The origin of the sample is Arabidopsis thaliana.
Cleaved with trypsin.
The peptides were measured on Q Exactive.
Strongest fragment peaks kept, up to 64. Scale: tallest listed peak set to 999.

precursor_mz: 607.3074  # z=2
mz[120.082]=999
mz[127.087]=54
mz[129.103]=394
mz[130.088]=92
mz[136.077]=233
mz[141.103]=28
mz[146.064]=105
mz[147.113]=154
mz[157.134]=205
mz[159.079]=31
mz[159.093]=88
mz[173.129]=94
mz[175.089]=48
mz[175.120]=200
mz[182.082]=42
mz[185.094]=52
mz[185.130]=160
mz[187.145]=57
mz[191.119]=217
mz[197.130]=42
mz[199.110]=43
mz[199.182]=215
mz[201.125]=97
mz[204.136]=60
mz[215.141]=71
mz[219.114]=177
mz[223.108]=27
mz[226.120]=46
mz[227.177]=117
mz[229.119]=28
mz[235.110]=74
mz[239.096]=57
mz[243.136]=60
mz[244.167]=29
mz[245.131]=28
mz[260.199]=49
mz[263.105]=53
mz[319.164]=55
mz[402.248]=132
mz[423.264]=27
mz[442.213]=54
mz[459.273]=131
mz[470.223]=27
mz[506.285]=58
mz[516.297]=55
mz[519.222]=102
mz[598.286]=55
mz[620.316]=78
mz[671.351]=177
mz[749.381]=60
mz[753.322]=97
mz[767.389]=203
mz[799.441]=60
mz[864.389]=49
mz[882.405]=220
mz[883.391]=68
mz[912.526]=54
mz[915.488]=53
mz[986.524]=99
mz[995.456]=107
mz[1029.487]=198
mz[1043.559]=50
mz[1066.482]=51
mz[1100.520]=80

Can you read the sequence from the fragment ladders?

The precursor has m/z 607.3074 and charge 2+, which gives a neutral mass of 1212.600 Da.

Beginning at water plus a proton (19.018), read the y ions from the C-terminus:
y1 175.120: +156.102 = R
y3 402.248: +227.128 = possibly A + R, or L/I + N, or Q + V
y(n) 620.316: +218.068 = possibly A + M(+15.99), or M + S
y(n) 767.389: +147.073 = F
y(n) 882.405: +115.016 = D
y(n) 1029.487: +147.082 = F
y(n) 1100.520: +71.033 = A
From the last y ion to the whole peptide (MH+): 113.09 = L/I

That gives LAFDF{218.068}{227.128}R; these steps do not settle the rest. L stands for leucine or isoleucine, which have the same mass.

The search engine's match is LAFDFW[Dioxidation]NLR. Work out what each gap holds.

W[Dioxidation] weighs 218.069, for the gap of 218.068.
NL weighs 227.127, for the gap of 227.128.
The whole peptide comes to 1212.593 Da, against 1212.600 measured.

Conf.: 90%
Annotation: 175.120 = y1; 402.248 = y3; 620.316 = y4; 767.389 = y5; 882.405 = y6; 1029.487 = y7; 1100.520 = y8; 185.130 = b2; 157.134 = a2; 120.082 = imm(F); 159.093 = imm(W)